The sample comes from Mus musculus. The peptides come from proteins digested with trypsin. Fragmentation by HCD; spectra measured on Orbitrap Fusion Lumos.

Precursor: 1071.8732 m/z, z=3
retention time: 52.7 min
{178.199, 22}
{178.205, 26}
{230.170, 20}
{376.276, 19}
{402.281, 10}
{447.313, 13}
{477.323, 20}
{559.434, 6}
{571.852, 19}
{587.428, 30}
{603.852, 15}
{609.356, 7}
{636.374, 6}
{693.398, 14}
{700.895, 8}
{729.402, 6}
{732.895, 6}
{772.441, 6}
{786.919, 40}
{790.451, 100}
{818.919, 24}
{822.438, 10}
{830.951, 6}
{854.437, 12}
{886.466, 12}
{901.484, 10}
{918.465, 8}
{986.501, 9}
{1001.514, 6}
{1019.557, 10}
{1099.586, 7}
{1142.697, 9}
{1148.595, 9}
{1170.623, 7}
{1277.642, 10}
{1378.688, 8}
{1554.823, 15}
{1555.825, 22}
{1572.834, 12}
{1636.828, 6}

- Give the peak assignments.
  376.276: y(1) +K[TMT6plex] | 477.323: y(2) +T | 693.398: y(4) +SE | 790.451: y(5) +P | 1019.557: y(7) +TQ | 1148.595: y(8) +E | 1277.642: y(9) +E | 1378.688: y(10) +T | 587.428: b(1) +[TMT6plex]-K[TMT6plex] | 603.852: b(6)²⁺ | 732.895: b(8)²⁺ +EE | 1636.828: b(10) +GD | 818.919: b(10)²⁺ | 854.437: b(11)²⁺ +A | 918.465: b(12)²⁺ +Q | 772.441: y(5)-H2O | 901.484: y(6)-NH3 | 1142.697: b(6)-CH4SO | 1572.834: b(10)-CH4SO | 559.434: a(1) | 230.170: intact tag

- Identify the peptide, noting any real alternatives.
  [TMT6plex]-K[TMT6plex]PFM[Oxidation]LDEEGDAQTEETQPSETK[TMT6plex]
Confidence in the match: firm

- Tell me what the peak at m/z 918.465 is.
  Assignment for m/z 918.465: b(12)²⁺, i.e. the first 12 residues (KPFMLDEEGDAQ), charge 2+.

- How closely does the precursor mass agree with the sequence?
  The mass error is -0.8 ppm, as the calculated m/z is 1071.8741.

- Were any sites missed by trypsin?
  Missed cleavages: none.